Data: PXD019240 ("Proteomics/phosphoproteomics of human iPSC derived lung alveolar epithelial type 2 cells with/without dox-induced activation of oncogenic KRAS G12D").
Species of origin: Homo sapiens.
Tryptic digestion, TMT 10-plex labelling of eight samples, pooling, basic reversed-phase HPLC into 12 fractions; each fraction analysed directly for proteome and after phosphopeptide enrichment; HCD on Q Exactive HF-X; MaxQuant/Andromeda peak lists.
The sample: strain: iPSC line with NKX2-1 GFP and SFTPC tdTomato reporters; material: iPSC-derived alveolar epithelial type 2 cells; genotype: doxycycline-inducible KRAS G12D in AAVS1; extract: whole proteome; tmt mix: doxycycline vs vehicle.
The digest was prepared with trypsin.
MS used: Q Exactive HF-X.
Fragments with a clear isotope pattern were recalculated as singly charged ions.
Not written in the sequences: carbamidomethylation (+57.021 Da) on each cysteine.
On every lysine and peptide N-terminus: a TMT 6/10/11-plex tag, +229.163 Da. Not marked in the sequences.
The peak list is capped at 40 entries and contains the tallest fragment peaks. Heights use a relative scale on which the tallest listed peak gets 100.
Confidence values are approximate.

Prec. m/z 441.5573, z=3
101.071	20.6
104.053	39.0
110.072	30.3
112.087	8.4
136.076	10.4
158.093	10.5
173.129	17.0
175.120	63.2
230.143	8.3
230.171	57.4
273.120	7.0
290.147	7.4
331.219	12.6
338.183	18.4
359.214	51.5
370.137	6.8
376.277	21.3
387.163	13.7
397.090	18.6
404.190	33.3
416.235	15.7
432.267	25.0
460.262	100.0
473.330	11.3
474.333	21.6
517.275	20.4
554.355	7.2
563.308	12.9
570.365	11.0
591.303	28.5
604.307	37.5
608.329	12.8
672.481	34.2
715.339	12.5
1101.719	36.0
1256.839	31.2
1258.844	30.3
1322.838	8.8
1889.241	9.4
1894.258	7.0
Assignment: ETMQSLNDR (99%)
Modifications: only the fixed ones | Formula: C50[13C]4H92N15[15N]O20S | Backbone bonds with an ion: 8 of 8 | Precursor neutral mass: 1321.650 Da
Identified fragments: 101.07 [Imm-Q], 104.05 [Imm-M], 112.09 [Imm-R-NH3], 158.09 [y1-NH3], 175.12 [y1], 230.17 [whole tag], 273.12 [y2-NH3], 290.15 [y2], 331.22 [a1], 359.21 [b1], 387.16 [y3-NH3], 404.19 [y3], 432.27 [a2], 460.26 [b2], 517.28 [y4], 563.31 [a3], 591.30 [b3], 604.31 [y5], 715.34 [y6-NH3]